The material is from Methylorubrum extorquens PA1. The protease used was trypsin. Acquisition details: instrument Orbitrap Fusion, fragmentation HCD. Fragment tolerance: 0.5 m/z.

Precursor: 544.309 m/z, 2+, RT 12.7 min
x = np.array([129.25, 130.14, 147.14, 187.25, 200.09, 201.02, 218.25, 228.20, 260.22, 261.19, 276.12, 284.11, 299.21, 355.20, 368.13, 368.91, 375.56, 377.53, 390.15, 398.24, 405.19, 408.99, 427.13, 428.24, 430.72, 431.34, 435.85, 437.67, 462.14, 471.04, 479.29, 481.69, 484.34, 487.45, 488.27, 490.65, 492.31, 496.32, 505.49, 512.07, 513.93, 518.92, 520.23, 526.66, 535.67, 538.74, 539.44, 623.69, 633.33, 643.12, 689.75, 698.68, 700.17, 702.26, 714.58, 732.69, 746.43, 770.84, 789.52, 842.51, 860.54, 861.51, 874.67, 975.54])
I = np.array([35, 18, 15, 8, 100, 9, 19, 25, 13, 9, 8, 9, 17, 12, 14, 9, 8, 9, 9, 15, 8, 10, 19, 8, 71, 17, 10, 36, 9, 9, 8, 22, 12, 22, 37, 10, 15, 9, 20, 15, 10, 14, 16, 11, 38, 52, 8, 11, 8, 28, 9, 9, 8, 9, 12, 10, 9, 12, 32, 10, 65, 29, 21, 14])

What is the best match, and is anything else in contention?
NIAGVKDATAK [99%]

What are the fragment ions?
129.25 is y1-H2O; 147.14 is y1; 200.09 is a2 or y2-H2O; 218.25 is y2; 228.20 is b2; 299.21 is b3; 390.15 is y4; 430.72 is y9(2+); 488.27 is y5-NH3; 535.67 is parent-H2O(2+); 633.33 is y6; 789.52 is y8; 842.51 is y9-H2O or a9; 860.54 is y9; 861.51 is y9+i

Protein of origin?
4-hydroxy-tetrahydrodipicolinate synthase (dapA, A0AAX3WB87), residues 161 to 171.